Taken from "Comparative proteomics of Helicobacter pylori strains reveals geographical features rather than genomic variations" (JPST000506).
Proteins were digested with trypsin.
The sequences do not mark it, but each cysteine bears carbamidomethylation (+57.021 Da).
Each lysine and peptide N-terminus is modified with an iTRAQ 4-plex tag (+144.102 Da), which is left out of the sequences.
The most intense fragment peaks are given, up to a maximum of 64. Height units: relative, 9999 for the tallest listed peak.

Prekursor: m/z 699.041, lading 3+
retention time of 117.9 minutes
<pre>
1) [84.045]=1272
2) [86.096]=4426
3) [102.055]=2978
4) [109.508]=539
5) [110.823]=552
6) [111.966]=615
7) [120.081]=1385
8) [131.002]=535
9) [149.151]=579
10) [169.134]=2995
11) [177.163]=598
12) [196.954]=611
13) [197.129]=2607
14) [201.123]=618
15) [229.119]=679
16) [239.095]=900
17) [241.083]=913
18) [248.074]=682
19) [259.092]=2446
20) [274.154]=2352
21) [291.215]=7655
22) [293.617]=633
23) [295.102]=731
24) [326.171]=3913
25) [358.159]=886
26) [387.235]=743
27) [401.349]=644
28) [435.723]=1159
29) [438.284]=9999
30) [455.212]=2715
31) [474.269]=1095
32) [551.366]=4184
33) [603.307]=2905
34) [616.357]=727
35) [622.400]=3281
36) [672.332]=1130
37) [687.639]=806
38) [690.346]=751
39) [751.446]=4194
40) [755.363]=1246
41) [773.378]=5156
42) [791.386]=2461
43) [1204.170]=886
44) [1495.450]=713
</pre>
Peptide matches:
  EISESTPVEEVEALFK, very strong, 99%
Modifications: only the fixed ones
Elemental formula: C88[13C]6H151N19[15N]2O32
Monoisotopic mass: 2094.0976 Da
Observed mass: 2094.101 Da
Residues the ladder does not order: P7-V11
Ions assigned:
y1 291.22
y2 438.28
y3 551.37
y4 622.40
y5 751.45
b1 274.15
b2 387.24
b3 474.27
b4 603.31
b5 690.35
b6 791.39
b5-H2O 672.33
b6-H2O 773.38
int(PV-CO) 169.13
int(PV) 197.13
int(IS) 201.12
int(VE) 229.12
int(EE-H2O) 241.08
int(EE) 259.09
int(PVE) 326.17
int(VEE) 358.16
int(PVEE) 455.21
imm(E-H2O) 84.05
imm(L/I) 86.10
imm(E) 102.06
imm(F) 120.08